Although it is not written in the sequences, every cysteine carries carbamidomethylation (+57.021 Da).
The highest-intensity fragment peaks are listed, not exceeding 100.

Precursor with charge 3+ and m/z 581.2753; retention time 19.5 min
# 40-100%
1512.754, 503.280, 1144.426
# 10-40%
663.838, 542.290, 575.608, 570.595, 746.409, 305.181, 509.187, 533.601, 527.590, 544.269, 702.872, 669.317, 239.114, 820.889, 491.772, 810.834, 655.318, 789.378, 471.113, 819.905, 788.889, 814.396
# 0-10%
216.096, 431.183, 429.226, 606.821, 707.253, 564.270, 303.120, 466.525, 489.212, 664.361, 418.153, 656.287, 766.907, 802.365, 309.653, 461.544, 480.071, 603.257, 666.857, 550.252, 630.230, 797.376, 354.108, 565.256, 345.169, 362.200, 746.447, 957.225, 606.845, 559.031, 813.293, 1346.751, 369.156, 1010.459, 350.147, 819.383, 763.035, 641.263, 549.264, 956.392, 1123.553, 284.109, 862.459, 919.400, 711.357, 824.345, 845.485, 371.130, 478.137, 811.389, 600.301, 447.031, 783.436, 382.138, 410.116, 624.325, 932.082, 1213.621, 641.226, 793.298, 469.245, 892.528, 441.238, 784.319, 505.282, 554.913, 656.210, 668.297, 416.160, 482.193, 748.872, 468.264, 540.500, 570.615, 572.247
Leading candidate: NDWNETHVKDPTTGK (prob. 0.99)
Monoisotopic mass: 1740.8067 Da | Matched intensity: 34% | Protein match: TonB-dependent receptor protein (CCNA_00224, A0A0H3C698) | Position in protein: 551-565 | Residues the ladder does not order: P11-T12, T13-K15
Assignments: y3 (305.181), y6^2+ (309.653), b3 (416.160), y9^2+ (491.772), y5 (503.280), y10^2+ (542.290), p-NH3^3+ (575.608), y6-H2O (600.301), y11^2+ (606.821), b5-H2O (641.226), y12-NH3^2+ (655.318), y12^2+ (663.838), y7 (746.409), y14^2+ (814.396), y8 (845.485), y13 (1512.754)

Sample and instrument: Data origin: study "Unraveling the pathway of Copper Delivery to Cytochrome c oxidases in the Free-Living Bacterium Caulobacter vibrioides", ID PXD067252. Organism: Caulobacter vibrioides NA1000. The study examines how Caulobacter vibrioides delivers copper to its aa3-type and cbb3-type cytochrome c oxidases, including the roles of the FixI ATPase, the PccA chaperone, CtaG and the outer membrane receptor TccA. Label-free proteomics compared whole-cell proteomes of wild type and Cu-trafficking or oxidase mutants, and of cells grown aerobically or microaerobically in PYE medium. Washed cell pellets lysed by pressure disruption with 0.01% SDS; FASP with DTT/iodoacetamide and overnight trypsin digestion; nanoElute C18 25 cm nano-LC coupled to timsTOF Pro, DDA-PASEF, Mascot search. Recorded for this sample: strain: NA1000; material: whole cells. Digestion: trypsin. The mass spectrometer was timsTOF Pro.